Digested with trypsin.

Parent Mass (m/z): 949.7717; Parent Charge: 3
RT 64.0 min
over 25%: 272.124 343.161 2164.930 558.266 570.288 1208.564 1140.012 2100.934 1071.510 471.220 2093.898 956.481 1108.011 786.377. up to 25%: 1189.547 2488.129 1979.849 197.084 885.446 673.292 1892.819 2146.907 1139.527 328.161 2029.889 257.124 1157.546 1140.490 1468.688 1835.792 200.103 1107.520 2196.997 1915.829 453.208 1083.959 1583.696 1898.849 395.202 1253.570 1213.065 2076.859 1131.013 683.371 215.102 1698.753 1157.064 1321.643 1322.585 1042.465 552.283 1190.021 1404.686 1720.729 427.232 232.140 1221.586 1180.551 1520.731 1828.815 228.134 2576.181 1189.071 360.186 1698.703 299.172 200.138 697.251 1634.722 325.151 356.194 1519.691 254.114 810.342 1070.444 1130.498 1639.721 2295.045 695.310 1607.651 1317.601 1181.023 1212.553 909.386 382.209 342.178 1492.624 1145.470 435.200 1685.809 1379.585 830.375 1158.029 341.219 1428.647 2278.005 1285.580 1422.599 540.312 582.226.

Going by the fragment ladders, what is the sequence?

The neutral mass of the precursor (m/z 949.7717, 3+) is 2846.293 Da.

y ladder (C-terminus first), start = water + proton (19.018):
y2 232.140: +213.122 = maybe G + R, or N + V; order not shown
y3 395.202: +163.062 = Y
y4 558.266: +163.064 = Y
y5 673.292: +115.026 = D
y6 786.377: +113.085 = L/I
y7 885.446: +99.069 = V
y8 956.481: +71.035 = A
y9 1071.510: +115.029 = D
y10 1208.564: +137.054 = H
y11 1321.643: +113.079 = L/I
y12 1468.688: +147.045 = M(+15.99)
y14 1698.753: +230.065 = possibly D + D
y16 1892.819: +194.066 = maybe G + H; order not shown
y17 1979.849: +87.030 = S
y18 2093.898: +114.049 = N
y19 2164.930: +71.032 = A
y20 2278.005: +113.075 = L/I
y? 2576.181: +298.176 = unidentified residues
What is left from the last y ion to MH+: 271.12 = maybe D + R; order not shown

b fragments, read from the N-terminus, starting with one proton (1.007):
b2 215.102: +214.095 = maybe D + V; order not shown
b3 272.124: +57.022 = G
b4 343.161: +71.037 = A
b5 471.220: +128.059 = Q
b6 570.288: +99.068 = V
b7 683.371: +113.083 = L/I
b? 1639.721: +956.350 = unidentified residues

From these steps alone: <gap 214.095>GAQVLANS<gap 194.066><gap 230.065>M(ox)LHDAVLDYY<gap 213.122>. L stands for leucine or isoleucine, which have the same mass.

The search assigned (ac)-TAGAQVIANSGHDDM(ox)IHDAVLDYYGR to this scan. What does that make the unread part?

- (ac)-TA: calculated 214.095, observed 214.095
- GH: calculated 194.080, observed 194.066
- DD: calculated 230.054, observed 230.065
- GR: calculated 213.123, observed 213.122
Calculated mass 2846.293 Da; observed 2846.293 Da.

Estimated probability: 99%
Marked peaks: 200.103 is internal-AQ | 200.138 is internal-QV-CO | 215.102 is b2 | 228.134 is internal-QV | 232.140 is y2 | 254.114 is b3-H2O | 257.124 is internal-GAQ | 272.124 is b3 | 299.172 is internal-AQV | 325.151 is b4-H2O | 328.161 is internal-AGAQ | 341.219 is internal-QVI | 343.161 is b4 | 356.194 is internal-GAQV | 395.202 is y3 | 453.208 is b5-H2O | 471.220 is b5 | 552.283 is b6-H2O | 558.266 is y4 | 570.288 is b6 | 673.292 is y5 | 683.371 is b7 | 786.377 is y6 | 885.446 is y7 | 956.481 is y8 | 1071.510 is y9 | 1130.498 is y20-H2O 2+ | 1208.564 is y10 | 1321.643 is y11 | 1404.686 is y12-CH4SO | 1468.688 is y12 | 1639.721 is b16 | 1698.753 is y14 | 1828.815 is y16-CH4SO | 1835.792 is y15 | 1892.819 is y16 | 1898.849 is b19-CH4SO | 1979.849 is y17 | 2029.889 is y18-CH4SO | 2076.859 is y18-NH3 | 2093.898 is y18 | 2100.934 is y19-CH4SO | 2146.907 is y19-H2O | 2164.930 is y19 | 2278.005 is y20 | 2488.129 is y22-NH3 | 2576.181 is y23